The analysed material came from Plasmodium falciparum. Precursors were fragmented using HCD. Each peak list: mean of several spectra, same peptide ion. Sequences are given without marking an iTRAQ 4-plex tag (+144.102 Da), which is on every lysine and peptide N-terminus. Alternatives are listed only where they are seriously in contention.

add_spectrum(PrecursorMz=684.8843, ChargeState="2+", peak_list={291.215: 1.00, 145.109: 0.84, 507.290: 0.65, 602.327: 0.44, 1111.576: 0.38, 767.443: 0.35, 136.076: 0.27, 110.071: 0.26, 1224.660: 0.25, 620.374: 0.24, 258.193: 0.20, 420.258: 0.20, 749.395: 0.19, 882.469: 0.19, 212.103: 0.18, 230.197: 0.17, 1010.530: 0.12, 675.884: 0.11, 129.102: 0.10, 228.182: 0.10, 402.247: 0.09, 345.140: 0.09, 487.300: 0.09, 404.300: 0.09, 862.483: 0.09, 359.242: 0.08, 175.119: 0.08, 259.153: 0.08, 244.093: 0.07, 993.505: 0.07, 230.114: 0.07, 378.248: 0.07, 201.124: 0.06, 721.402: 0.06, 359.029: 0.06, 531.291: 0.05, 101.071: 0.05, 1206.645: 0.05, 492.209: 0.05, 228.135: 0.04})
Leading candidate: ITQDFISEK (prob. 0.99)
Mods: only the fixed ones
Formula: C56[13C]6H101N13[15N]2O19
Monoisotopic mass: 1367.7540 Da
Share of listed intensity explained: 80%
Protein match: Signal peptidase complex subunit 2 (SPC25, Q9NFA0)
Residues: 27-35
Species: Plasmodium falciparum
Annotation:
ion	m/z
y1	291.22
whole tag	145.11
y3	507.29
b4	602.33
y8	1111.58
y5	767.44
y4	620.37
b1	258.19
y2	420.26
b5	749.40
y6	882.47
int(TQ-H2O)	212.10
a1	230.20
y7	1010.53
precursor-H2O++	675.88
y2-H2O	402.25
int(TQD)	345.14
b3	487.30
b6	862.48
b2	359.24
int(QD)	244.09
y7-NH3	993.51
int(TQ)	230.11
int(IS)	201.12
a5	721.40
immonium Q	101.07
int(TQDF)	492.21